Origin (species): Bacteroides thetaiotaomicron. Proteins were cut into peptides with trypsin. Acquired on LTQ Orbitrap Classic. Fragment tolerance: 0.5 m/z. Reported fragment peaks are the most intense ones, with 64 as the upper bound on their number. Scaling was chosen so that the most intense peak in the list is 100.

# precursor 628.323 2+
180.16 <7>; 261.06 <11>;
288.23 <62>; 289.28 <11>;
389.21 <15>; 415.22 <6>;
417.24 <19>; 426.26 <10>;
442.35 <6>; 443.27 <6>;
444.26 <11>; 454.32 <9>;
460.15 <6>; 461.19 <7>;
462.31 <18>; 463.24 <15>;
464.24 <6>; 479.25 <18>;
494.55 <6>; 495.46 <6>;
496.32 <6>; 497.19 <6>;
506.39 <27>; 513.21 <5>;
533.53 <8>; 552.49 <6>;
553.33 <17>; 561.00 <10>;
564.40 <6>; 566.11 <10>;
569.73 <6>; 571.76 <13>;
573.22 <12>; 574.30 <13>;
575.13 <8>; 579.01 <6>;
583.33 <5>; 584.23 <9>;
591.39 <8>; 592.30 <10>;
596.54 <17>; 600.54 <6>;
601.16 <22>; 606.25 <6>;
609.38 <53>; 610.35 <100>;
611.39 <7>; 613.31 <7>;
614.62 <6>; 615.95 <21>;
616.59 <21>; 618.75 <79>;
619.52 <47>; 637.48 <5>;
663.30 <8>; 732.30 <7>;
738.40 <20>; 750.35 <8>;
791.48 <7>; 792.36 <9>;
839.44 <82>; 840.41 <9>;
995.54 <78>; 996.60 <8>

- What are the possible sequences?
  LM(ox)GVTTMPVYK (99%)

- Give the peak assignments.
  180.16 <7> unknown; 261.06 <11> b2;
288.23 <62> unknown; 289.28 <11> unknown;
389.21 <15> a4; 415.22 <6> unknown;
417.24 <19> b4; 426.26 <10> unknown;
442.35 <6> unknown; 443.27 <6> unknown;
444.26 <11> unknown; 454.32 <9> unknown;
460.15 <6> unknown; 461.19 <7> unknown;
462.31 <18> unknown; 463.24 <15> unknown;
464.24 <6> unknown; 479.25 <18> unknown;
494.55 <6> unknown; 495.46 <6> unknown;
496.32 <6> unknown; 497.19 <6> unknown;
506.39 <27> y4; 513.21 <5> unknown;
533.53 <8> unknown; 552.49 <6> unknown;
553.33 <17> unknown; 561.00 <10> unknown;
564.40 <6> unknown; 566.11 <10> unknown;
569.73 <6> unknown; 571.76 <13> y10 2+;
573.22 <12> unknown; 574.30 <13> unknown;
575.13 <8> unknown; 579.01 <6> unknown;
583.33 <5> unknown; 584.23 <9> unknown;
591.39 <8> unknown; 592.30 <10> unknown;
596.54 <17> unknown; 600.54 <6> unknown;
601.16 <22> unknown; 606.25 <6> unknown;
609.38 <53> unknown; 610.35 <100> unknown;
611.39 <7> unknown; 613.31 <7> unknown;
614.62 <6> unknown; 615.95 <21> unknown;
616.59 <21> unknown; 618.75 <79> unknown;
619.52 <47> unknown; 637.48 <5> y5;
663.30 <8> unknown; 732.30 <7> b7-H2O;
738.40 <20> y6; 750.35 <8> b7;
791.48 <7> unknown; 792.36 <9> unknown;
839.44 <82> y7; 840.41 <9> y7 isotope;
995.54 <78> y9; 996.60 <8> y9 isotope

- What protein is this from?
  PCMD domain-containing protein (KQP59_16795, A0AA46U918), residues 299 to 309 (shared; other genes: 3).

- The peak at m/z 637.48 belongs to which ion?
  The signal at m/z 637.48 is annotated y5: the last 5 residues (MPVYK), charge 1+.